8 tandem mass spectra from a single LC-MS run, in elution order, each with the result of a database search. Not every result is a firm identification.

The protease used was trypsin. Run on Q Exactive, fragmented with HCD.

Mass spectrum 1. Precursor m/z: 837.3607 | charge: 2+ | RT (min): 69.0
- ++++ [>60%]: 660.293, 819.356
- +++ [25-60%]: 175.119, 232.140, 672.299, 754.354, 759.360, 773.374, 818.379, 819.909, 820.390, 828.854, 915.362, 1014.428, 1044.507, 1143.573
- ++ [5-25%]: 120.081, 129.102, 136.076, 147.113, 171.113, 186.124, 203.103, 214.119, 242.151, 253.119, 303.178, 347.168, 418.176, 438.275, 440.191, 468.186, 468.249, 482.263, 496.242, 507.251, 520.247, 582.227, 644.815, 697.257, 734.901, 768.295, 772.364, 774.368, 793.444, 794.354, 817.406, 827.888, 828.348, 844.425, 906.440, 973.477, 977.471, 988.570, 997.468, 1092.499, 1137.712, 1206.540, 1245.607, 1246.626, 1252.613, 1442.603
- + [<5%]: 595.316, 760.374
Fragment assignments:
mz,ion
175.119,y_1
232.140,y_2
347.168,y_3
660.293,y_6
759.360,y_7
906.440,y_8
977.471,y_9
1092.499,y_10
1206.540,y_11
672.299,y_12^2
468.186,b_4
582.227,b_5
697.257,b_6
768.295,b_7
915.362,b_8
1014.428,b_9
1442.603,b_13
440.191,a_4
828.348,prec-18^2
828.854,prec-17^2
120.081,immonium F
Putative IDs:
  [+57.0215]-GSEHNDAFVPTDDGR, outside chance, 30%
  GSE[+57.0215]HNDAFVPTDDGR, outside chance, 30%
  GSEH[+57.0215]NDAFVPTDDGR, outside chance, 5%
  none of these, outside chance, 35%

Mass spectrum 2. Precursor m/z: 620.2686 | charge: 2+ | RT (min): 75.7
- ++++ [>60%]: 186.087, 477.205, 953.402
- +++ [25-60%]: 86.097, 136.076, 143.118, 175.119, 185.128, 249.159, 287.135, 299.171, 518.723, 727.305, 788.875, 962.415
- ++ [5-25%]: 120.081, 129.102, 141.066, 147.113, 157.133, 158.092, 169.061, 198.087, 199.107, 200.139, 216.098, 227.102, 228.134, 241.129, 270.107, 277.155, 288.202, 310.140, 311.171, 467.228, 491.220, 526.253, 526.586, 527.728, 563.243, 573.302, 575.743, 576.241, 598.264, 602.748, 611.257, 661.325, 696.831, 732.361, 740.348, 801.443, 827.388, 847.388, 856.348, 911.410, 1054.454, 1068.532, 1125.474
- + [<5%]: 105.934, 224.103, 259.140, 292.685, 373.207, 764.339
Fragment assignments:
mz,ion
175.119,y_1
467.228,y_3
598.264,y_4
727.305,y_5
856.348,y_6
953.402,y_7
477.205,y_7^2
1054.454,y_8
527.728,y_8^2
186.087,b_2
287.135,b_3
518.723,y_8-18^2
575.743,y_9-18^2
576.241,y_9-17^2
169.061,b_2-17
270.107,b_3-17
158.092,a_2
259.140,a_3
611.257,prec-18^2
198.087,int NT-18
199.107,int TP
216.098,int NT
227.102,int PE
136.076,immonium Y
Putative IDs:
  ANTPEEMYER, secure, 99%

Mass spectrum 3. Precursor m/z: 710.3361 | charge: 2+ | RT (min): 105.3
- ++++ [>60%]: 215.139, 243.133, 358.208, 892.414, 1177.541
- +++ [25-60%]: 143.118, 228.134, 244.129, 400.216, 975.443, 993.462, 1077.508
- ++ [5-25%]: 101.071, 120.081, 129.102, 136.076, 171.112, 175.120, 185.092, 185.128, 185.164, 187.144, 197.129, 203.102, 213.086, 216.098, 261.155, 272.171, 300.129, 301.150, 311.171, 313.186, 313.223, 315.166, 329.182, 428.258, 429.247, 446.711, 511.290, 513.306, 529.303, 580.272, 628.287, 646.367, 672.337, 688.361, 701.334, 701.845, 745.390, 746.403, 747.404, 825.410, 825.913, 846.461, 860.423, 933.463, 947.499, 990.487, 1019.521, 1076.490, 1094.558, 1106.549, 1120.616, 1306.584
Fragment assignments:
mz,ion
301.150,y_3
400.216,y_4
513.306,y_5
745.390,y_7
860.423,y_8
975.443,y_9
1076.490,y_10
1177.541,y_11
1306.584,y_12
243.133,b_2
129.102,y_1-18
580.272,y_11-18^2
215.139,a_2
701.334,prec-18^2
Putative IDs:
  IETTDDTMLVN[-17.0265]GK, favoured, 70%
  none of these, outside chance, 30%

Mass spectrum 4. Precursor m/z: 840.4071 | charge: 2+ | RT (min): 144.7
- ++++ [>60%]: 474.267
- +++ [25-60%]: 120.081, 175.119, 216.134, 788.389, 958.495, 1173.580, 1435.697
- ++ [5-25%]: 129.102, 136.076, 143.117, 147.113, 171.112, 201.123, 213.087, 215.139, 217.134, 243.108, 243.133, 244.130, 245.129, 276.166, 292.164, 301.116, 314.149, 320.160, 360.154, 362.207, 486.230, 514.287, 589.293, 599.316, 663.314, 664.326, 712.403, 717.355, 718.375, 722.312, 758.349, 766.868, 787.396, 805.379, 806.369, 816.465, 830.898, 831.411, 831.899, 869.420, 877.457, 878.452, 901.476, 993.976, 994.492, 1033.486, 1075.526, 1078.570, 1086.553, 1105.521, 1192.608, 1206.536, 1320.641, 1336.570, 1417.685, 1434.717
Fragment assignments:
mz,ion
175.119,y_1
276.166,y_2
474.267,y_4
589.293,y_5
717.355,y_6
788.389,y_7
901.476,y_8
958.495,y_9
1086.553,y_10
1173.580,y_11
1320.641,y_12
1435.697,y_13
766.868,y_14^2
245.129,b_2
360.154,b_3
722.312,b_6
1206.536,b_11
1417.685,y_13-18
758.349,y_14-17^2
217.134,a_2
831.411,prec-18^2
831.899,prec-17^2
143.117,int GL-28
171.112,int GL
213.087,int PS[+27.9949]
120.081,immonium F
Putative IDs:
  FPS[+27.9949]FSQGLAQDPTTR, probable, 90%

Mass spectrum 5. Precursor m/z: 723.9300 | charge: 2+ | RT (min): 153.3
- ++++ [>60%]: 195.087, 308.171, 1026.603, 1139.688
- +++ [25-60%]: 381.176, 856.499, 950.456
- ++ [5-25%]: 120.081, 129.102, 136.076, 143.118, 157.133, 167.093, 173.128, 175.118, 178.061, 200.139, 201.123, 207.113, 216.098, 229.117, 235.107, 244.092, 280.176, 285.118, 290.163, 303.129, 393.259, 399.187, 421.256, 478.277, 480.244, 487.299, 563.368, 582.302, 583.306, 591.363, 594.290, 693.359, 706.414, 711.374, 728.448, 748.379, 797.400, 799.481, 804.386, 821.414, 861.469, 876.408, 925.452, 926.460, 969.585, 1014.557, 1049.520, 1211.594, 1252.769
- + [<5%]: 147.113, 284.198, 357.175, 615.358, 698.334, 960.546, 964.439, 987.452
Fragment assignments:
mz,ion
175.118,y_1
487.299,y_5
615.358,y_6
728.448,y_7
799.481,y_8
856.499,y_9
969.585,y_10
1026.603,y_11
1139.688,y_12
1252.769,y_13
195.087,b_2
308.171,b_3
421.256,b_4
478.277,b_5
591.363,b_6
290.163,b_3-18
167.093,a_2
280.176,a_3
393.259,a_4
563.368,a_6
284.198,int IIG
Putative IDs:
  GHIIGIGAIQGLAAR, secure, 99%

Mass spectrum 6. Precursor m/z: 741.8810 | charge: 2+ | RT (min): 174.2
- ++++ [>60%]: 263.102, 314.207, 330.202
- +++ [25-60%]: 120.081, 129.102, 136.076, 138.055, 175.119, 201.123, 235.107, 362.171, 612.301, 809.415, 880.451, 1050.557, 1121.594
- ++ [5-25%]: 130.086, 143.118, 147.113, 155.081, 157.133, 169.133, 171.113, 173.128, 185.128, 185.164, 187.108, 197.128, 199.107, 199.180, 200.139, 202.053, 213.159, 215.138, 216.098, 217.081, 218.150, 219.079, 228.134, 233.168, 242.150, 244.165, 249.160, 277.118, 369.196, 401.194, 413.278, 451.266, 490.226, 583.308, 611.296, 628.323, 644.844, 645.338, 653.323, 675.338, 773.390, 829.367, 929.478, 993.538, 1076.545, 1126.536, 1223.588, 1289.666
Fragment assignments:
mz,ion
175.119,y_1
451.266,y_3
653.323,y_5
809.415,y_6
880.451,y_7
993.538,y_8
1050.557,y_9
1121.594,y_10
263.102,b_2
362.171,b_3
490.226,b_5
235.107,a_2
228.134,int VAG
242.150,int AGL
120.081,immonium F
136.076,immonium Y
Putative IDs:
  DFVAGLAK[+27.9949]SDLYR, probable, 90%

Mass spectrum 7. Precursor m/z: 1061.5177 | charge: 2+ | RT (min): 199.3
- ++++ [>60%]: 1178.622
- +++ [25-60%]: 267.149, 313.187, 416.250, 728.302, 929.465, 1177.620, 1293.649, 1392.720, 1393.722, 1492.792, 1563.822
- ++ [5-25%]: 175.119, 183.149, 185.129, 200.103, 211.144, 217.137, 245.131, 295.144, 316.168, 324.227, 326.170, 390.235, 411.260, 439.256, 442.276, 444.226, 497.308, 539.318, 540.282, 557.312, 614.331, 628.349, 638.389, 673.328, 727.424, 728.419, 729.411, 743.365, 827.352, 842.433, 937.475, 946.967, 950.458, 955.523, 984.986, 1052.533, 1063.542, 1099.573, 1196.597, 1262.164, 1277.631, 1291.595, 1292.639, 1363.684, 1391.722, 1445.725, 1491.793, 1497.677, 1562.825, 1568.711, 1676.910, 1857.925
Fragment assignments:
mz,ion
416.250,y_4
1052.533,y_10
1196.597,y_12
728.302,b_7
497.308,y_5-18
1277.631,y_13-18
Putative IDs:
  C[+57.0215]VVN[-17.0265]SNAVVGSEGFGFVPTAK, outside chance, 20%
  C[+57.0215]VVNSN[-17.0265]AVVGSEGFGFVPTAK, outside chance, 20%
  none of these, uncertain, 60%

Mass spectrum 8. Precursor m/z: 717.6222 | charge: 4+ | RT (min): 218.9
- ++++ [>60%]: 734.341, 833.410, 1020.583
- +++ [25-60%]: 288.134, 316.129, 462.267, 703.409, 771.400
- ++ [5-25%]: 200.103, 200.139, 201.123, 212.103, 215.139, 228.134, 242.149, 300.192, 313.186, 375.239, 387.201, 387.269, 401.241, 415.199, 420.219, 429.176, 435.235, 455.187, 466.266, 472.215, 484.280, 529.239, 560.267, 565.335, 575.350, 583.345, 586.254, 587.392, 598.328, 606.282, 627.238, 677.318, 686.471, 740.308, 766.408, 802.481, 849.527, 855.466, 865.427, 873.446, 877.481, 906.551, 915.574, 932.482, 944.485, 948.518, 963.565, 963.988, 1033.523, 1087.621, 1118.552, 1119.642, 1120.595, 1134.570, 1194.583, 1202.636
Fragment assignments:
mz,ion
375.239,y_3
462.267,y_4
575.350,y_5
703.409,y_6
802.481,y_7
915.574,y_8
1087.621,y_10
1202.636,y_11
771.400,y_14^2
313.186,b_3
598.328,b_6
766.408,b_8
466.266,b_5-17
1194.583,b_12-18
401.241,int LSSL
455.187,int PNQD
627.238,int PNQDGD
Putative IDs:
  ALQIGDPAPDFSLPNQDGDLVQLSSLR via the M+1 peak, probable, 90%